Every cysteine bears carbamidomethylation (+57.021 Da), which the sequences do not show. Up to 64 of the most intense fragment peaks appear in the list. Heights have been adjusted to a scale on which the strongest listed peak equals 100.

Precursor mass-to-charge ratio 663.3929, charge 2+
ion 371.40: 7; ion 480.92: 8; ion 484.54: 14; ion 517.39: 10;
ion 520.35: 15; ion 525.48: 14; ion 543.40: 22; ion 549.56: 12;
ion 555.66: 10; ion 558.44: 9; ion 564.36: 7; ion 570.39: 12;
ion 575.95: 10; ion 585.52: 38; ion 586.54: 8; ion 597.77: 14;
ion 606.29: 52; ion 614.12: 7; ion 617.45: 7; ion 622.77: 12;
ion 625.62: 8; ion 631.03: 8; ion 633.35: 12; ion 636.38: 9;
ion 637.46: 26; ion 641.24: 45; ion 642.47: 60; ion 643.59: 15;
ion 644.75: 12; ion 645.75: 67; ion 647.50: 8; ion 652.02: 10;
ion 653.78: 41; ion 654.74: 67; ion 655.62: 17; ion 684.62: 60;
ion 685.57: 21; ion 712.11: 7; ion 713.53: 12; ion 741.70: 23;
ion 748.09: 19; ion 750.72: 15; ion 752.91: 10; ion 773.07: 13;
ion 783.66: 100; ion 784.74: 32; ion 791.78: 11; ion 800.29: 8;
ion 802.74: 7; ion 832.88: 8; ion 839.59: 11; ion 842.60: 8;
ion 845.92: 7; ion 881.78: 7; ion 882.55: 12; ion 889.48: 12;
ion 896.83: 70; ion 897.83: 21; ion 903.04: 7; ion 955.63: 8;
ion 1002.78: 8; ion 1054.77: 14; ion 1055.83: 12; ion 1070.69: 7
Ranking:
* DADKLVVTLVPR (99%)
Calculated mass: 1324.7715 Da | Explained intensity: 54% | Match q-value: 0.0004 | Precursor neutral mass: 1324.771 Da | Residues whose order the peaks leave open: A2-K4, P11-R12
Fragment assignments:
- 371.40: y3
- 484.54: y4
- 525.48: b5-H2O
- 543.40: b5
- 585.52: y5
- 586.54: y5 isotope
- 606.29: y11++
- 642.47: b6
- 643.59: b6 isotope
- 654.74: p-H2O++
- 684.62: y6
- 685.57: y6 isotope
- 713.53: a7
- 741.70: b7
- 783.66: y7
- 784.74: y7 isotope
- 842.60: b8
- 896.83: y8
- 897.83: y8 isotope
- 955.63: b9
- 1054.77: b10
- 1055.83: b10 isotope

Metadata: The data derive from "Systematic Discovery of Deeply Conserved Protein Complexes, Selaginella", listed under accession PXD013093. Taxon: Selaginella moellendorffii. The sample: run type: fraction series; material: green tissue; extract: native protein extract, size exclusion chromatography; fraction: SEC fraction 33. Digestion of the proteins employed trypsin. Source instrument: Orbitrap Fusion Lumos. Fragment masses are of low resolution, good to about 0.5 m/z.